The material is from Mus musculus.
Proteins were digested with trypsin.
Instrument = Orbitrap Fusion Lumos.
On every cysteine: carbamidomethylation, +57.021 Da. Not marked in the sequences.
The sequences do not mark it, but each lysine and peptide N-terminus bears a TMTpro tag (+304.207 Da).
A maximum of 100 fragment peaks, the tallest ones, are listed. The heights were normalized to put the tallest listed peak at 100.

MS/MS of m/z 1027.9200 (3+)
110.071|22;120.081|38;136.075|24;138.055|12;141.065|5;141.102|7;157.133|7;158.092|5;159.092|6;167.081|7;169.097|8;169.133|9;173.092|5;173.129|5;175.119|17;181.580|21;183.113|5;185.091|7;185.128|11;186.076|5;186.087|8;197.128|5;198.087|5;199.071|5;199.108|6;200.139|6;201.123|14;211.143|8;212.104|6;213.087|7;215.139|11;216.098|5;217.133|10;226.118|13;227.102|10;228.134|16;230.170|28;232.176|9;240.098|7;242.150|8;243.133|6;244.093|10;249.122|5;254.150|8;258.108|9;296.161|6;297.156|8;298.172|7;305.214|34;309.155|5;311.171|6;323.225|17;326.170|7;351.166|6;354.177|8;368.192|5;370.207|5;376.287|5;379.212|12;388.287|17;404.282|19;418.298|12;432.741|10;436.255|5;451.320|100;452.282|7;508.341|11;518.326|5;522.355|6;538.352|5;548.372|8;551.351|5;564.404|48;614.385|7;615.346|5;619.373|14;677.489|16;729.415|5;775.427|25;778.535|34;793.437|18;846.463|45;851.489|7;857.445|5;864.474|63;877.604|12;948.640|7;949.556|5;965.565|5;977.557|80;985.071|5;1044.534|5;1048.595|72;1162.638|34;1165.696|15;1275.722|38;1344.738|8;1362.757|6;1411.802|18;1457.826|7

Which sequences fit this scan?
VNTSSALANISLALEQGCAVTLLK
Reliability: confident, 99%

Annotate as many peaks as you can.
157.13 (internal AL-CO), 158.09 (internal AN-CO), 173.13 (internal IS-CO), 183.11 (internal IS-H2O), 185.13 (internal AL), 186.09 (internal AN), 197.13 (internal TL-H2O), 198.09 (internal NT-H2O), 200.14 (internal NI-CO), 201.12 (internal IS), 215.14 (internal TL), 216.10 (internal NT), 228.13 (internal NI), 240.10 (internal EQ-H2O), 243.13 (internal LE), 258.11 (internal EQ), 305.21 (cleaved tag), 370.21 (internal ALAN), 376.29 (a1), 404.28 (b1), 451.32 (y1), 518.33 (b2), 564.40 (y2), 619.37 (b3), 677.49 (y3), 775.43 (b5-H2O), 778.54 (y4), 793.44 (b5), 846.46 (b6-H2O), 864.47 (b6), 877.60 (y5), 948.64 (y6), 977.56 (b7), 1048.60 (b8), 1162.64 (b9), 1165.70 (y8), 1275.72 (b10), 1344.74 (b11-H2O), 1362.76 (b11), 1457.83 (b12-H2O)